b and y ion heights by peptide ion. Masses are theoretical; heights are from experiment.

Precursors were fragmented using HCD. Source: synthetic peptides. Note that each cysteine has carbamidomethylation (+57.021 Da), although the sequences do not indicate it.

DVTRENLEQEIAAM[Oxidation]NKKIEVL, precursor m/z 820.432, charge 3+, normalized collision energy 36
(132.102 18%) (y1)
(215.103 16%) (b2)
(231.170 19%) (y2)
(358.172 5%) (b6++)
(414.714 13%) (b7++)
(472.251 7%) (b4)
(479.235 13%) (b8++)
(543.265 11%) (b9++)
(601.294 9%) (b5)
(601.392 10%) (y5)
(607.786 26%) (b10++)
(715.337 45%) (b6)
(828.421 70%) (b7)
(957.464 100%) (b8)
(993.999 9%) (b17++)
(1085.522 33%) (b9)
(1132.639 9%) (y10)
(1214.565 63%) (b10)

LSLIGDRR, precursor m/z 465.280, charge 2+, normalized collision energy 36
(175.119 100%) (y1)
(201.123 58%) (b2)
(252.138 7%) (y4++)
(308.680 21%) (y5++)
(331.220 70%) (y2)
(365.222 35%) (y6++)
(408.738 63%) (y7++)
(427.292 3%) (b4)
(446.247 3%) (y3)
(503.268 22%) (y4)
(616.353 15%) (y5)
(729.437 5%) (y6)
(755.441 6%) (b7)
(816.469 8%) (y7)

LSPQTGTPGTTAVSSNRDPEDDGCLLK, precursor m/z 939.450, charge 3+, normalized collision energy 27
(147.113 11%) (y1)
(187.144 34%) (y3++)
(201.123 7%) (b2)
(260.197 9%) (y2)
(373.281 4%) (y3)
(426.235 7%) (b4)
(527.282 4%) (b5)
(590.333 32%) (y5)
(685.352 6%) (b7)
(705.360 22%) (y6)
(803.362 11%) (y14++)
(820.387 4%) (y7)
(938.939 7%) (y17++)
(989.463 4%) (y18++)
(1017.973 8%) (y19++)
(1046.482 30%) (y9)
(1066.500 100%) (y20++)
(1117.024 12%) (y21++)
(1145.534 32%) (y22++)
(1196.058 39%) (y23++)
(1308.614 8%) (y25++)
(1518.685 4%) (y13)